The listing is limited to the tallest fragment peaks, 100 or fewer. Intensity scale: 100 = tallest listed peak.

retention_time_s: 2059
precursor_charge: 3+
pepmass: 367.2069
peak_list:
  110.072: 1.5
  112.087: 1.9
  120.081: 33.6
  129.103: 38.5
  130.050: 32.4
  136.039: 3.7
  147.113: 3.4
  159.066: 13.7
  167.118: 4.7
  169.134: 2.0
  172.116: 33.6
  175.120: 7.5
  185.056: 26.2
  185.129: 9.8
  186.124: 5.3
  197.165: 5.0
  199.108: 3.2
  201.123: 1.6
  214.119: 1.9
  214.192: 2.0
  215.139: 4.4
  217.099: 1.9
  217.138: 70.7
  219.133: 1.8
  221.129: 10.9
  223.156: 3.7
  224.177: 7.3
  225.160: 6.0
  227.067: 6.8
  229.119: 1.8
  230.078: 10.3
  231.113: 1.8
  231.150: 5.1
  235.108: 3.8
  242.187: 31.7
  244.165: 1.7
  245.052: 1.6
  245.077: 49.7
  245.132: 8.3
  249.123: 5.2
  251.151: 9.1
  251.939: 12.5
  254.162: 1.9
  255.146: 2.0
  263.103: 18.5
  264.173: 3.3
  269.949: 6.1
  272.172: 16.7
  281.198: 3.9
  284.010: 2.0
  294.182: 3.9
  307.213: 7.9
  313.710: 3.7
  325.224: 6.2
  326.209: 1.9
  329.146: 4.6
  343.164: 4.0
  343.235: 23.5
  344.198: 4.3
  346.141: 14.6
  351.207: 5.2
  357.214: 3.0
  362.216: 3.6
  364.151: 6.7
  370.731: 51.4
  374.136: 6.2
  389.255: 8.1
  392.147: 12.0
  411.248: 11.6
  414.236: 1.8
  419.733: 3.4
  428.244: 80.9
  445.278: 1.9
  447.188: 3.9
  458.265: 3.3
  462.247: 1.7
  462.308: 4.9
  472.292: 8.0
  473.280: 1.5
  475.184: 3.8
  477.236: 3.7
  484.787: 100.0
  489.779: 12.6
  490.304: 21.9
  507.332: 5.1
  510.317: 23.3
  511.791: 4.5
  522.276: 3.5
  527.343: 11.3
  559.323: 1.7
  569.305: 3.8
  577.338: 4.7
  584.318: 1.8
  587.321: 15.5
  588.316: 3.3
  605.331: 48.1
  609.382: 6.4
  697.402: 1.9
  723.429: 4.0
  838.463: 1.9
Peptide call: MLN(deam)NVVRPR (high, 99%)
Molecular formula: C46H82N16O13S | Theoretical neutral mass: 1098.5968 Da | Error: +1.9 ppm | Matched intensity: 38% | Bond coverage: 7 of 8 | Protein: Protein HTATIP2 (HTATIP2, Q9BUP3) | Species: Homo sapiens | Stretches of unproven order: V6-R7
Matched peaks:
112.09,imm R-NH3
175.12,y(1)
217.14,a(2)
245.13,b(2)
254.16,y(2)-H2O
255.15,y(2)-NH3
264.17,y(4)²⁺
272.17,y(2)
313.71,y(5)²⁺
329.15,internal-N(deam)NV
343.16,internal-LN(deam)N
362.22,y(6)-NH3²⁺
370.73,y(6)²⁺
411.25,y(3)-NH3
419.73,y(7)-NH3²⁺
428.24,y(7)²⁺
484.79,y(8)²⁺
510.32,y(4)-NH3
527.34,y(4)
609.38,y(5)-NH3
723.43,y(6)-NH3
838.46,y(7)-NH3

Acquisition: Sample from Homo sapiens. How were the ions fragmented? By HCD.